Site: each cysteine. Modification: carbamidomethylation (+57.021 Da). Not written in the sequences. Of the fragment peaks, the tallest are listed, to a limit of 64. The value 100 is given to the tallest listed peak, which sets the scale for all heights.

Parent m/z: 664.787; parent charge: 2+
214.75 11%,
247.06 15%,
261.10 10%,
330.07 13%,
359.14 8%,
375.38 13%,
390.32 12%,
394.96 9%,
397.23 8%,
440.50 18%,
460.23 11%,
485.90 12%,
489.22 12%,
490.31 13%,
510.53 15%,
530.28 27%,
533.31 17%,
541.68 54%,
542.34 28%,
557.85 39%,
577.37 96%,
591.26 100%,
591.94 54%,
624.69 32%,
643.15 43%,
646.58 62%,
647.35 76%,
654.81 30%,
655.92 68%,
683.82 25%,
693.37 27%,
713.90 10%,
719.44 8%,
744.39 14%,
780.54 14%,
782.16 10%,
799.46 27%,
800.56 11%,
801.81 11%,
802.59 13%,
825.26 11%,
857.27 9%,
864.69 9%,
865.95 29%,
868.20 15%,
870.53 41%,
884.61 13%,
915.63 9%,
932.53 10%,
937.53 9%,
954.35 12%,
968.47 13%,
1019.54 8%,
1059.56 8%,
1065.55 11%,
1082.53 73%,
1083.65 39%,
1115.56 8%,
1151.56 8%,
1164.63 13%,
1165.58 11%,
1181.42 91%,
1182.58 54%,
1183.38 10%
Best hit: DVDEAYM[+15.9949]NKVE
Assignment confidence: 99%
Molecular formula: C55H85N13O23S; Monoisotopic mass: 1327.5602 Da; Matched intensity: 35%; Bonds covered: 9 of 10; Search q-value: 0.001; From protein: Keratin, type II cytoskeletal 8 (KRT8, P05787); Neutral mass: 1327.559 Da; Residues the ladder does not order: D1-V2
Peak labels: {"247.06": "y2", "375.38": "y3", "489.22": "y4", "799.46": "y6", "870.53": "y7", "557.85": "y9²⁺", "330.07": "b3", "530.28": "b5", "693.37": "b6", "954.35": "b8", "1082.53": "b9", "591.26": "b10²⁺", "1065.55": "b9-NH3", "1164.63": "b10-NH3", "655.92": "parent-H2O²⁺", "800.56": "y6+i", "1083.65": "b9+i", "1165.58": "b10-NH3+i"}

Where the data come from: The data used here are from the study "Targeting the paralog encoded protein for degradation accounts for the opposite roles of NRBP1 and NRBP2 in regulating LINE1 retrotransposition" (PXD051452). organism=Homo sapiens. The study asks how the paralogous pseudokinases NRBP1 and NRBP2 regulate LINE1 retrotransposition. Endogenous NRBP1/2 was immunoprecipitated from MCF-7 cells with an antibody recognising both proteins and compared with a normal rabbit IgG control, in three replicates, to define the interactome. Conditions of this sample: strain: MCF-7; material: cells; extract: immunoprecipitate, in-gel trypsin digest. Proteins were subjected to digestion with trypsin. Low-resolution MS/MS; allow 0.5 m/z on fragment masses.